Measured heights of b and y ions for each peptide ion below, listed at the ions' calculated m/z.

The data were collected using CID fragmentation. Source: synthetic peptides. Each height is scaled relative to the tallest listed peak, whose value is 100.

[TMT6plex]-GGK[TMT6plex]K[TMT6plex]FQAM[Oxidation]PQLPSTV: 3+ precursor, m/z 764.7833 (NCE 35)
403.2187 17 y4
516.3028 4 y5
603.4023 1 b5^2+
667.4316 5 b6^2+
701.4710 1 b3
702.9501 10 b7^2+
741.4141 6 y7
776.4678 24 b8^2+
889.0235 37 b10^2+
945.5656 100 b11^2+
1037.6079 8 b13^2+

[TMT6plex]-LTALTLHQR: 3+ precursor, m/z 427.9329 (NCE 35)
175.1190 8 y1
220.6219 32 y3^2+
277.1639 21 y4^2+
303.1775 34 y2
327.6877 29 y5^2+
343.2543 4 b1
384.2298 9 y6^2+
419.7483 1 y7^2+
440.2365 100 y3
444.3019 5 b2
470.2722 2 y8^2+
490.3105 11 b7^2+
515.3391 59 b3
553.3205 42 y4
554.3398 23 b8^2+
628.4232 43 b4
654.3682 32 y5
729.4708 29 b5
767.4523 1 y6
842.5549 10 b6

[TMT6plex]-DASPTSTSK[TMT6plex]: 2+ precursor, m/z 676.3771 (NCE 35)
345.1971 36 b1
376.2757 18 y1
416.2343 25 b2
425.2476 4 y6^2+
463.3078 18 y2
468.7636 2 y7^2+
503.2663 70 b3
504.2822 18 y8^2+
564.3555 16 y3
600.3190 2 b4
651.3875 17 y4
701.3668 10 b5
752.4351 8 y5
788.3987 7 b6
849.4879 100 y6
889.4465 6 b7
936.5200 30 y7
976.4785 6 b8
1007.5571 35 y8

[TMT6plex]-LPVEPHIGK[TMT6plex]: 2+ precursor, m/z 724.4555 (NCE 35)
342.2237 4 y4^2+
343.2543 40 b1
376.2757 7 y1
390.7501 7 y5^2+
433.2972 29 y2
440.3070 1 b2
539.3754 6 b3
546.3813 13 y3
553.3320 30 y8^2+
668.4180 44 b4
683.4402 3 y4
780.4929 62 y5
902.5297 9 b6
909.5355 5 y6
1008.6039 3 y7
1015.6138 8 b7
1072.6353 5 b8
1105.6567 100 y8

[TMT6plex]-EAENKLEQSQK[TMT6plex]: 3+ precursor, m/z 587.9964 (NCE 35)
188.6415 2 y1^2+
252.6708 4 y2^2+
296.1868 5 y3^2+
359.2128 10 b1
360.2161 26 y4^2+
376.2757 100 y1
401.2188 17 b5^2+
424.7374 6 y5^2+
430.2499 6 b2
457.7609 26 b6^2+
481.2794 23 y6^2+
504.3343 57 y2
522.2822 41 b7^2+
545.3269 35 y7^2+
559.2925 56 b3
591.3663 4 y3
602.3484 13 y8^2+
629.8275 27 b9^2+
666.8697 3 y9^2+
673.3354 6 b4
693.8568 20 b10^2+
702.3882 23 y10^2+
719.4249 81 y4
801.4304 26 b5
848.4675 33 y5
914.5145 12 b6
961.5516 5 y6
1043.5570 11 b7
1171.6156 1 b8

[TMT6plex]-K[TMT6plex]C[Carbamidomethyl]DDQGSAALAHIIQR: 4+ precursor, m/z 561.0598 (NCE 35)
175.1190 5 y1
208.6344 2 y3^2+
222.8064 3 y5^3+
294.2177 5 b1^2+
303.1775 3 y2
333.7059 15 y5^2+
360.5489 1 y10^3+
369.2245 7 y6^2+
416.2616 30 y3
425.7665 4 y7^2+
431.7465 9 b3^2+
460.5845 2 y13^3+
461.2851 5 y8^2+
489.2599 19 b4^2+
498.9268 4 y14^3+
529.3456 42 y4
540.3196 16 y10^2+
552.2704 13 y15^3+
553.2892 9 b5^2+
568.8304 1 y11^2+
571.6312 29 b12^3+
581.8000 5 b6^2+
587.4281 2 b1
609.3259 15 b13^3+
625.3160 8 b7^2+
632.8597 4 y12^2+
647.0206 6 b14^3+
660.8345 36 b8^2+
666.4045 31 y5
689.7068 6 b15^3+
690.3731 15 y13^2+
696.3531 100 b9^2+
737.4417 16 y6
747.4587 2 b2
752.8951 44 b10^2+
788.4137 62 b11^2+
850.5258 5 y7
856.9432 1 b12^2+
921.5629 2 y8

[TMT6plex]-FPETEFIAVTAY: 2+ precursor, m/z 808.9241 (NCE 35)
354.1660 29 y3
377.2386 14 b1
524.2715 43 y5
704.3817 29 b4
1093.5768 29 b7
1164.6139 14 b8
1263.6823 100 b9

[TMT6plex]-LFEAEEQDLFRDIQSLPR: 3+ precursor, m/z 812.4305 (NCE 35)
272.1717 4 y2
343.2543 8 b1
385.2558 2 y3
472.2878 4 y4
490.3227 7 b2
566.3171 3 y9^2+
600.3464 6 y5
619.3653 18 b3
622.8591 100 y10^2+
680.3726 4 y11^2+
690.4024 14 b4
713.4304 36 y6
744.4019 30 y12^2+
804.4170 5 b11^2+
819.4450 16 b5
828.4574 12 y7
861.9305 52 b12^2+
873.4445 4 y14^2+
908.9630 27 y15^2+
918.4725 7 b13^2+
948.4876 17 b6
973.4843 11 y16^2+
982.5018 13 b14^2+
1026.0178 19 b15^2+
1047.0186 35 y17^2+
1076.5461 4 b7
1082.5598 11 b16^2+
1131.0862 8 b17^2+
1131.6270 11 y9
1191.5731 32 b8
1244.7109 2 y10
1304.6571 3 b9
1451.7256 2 b10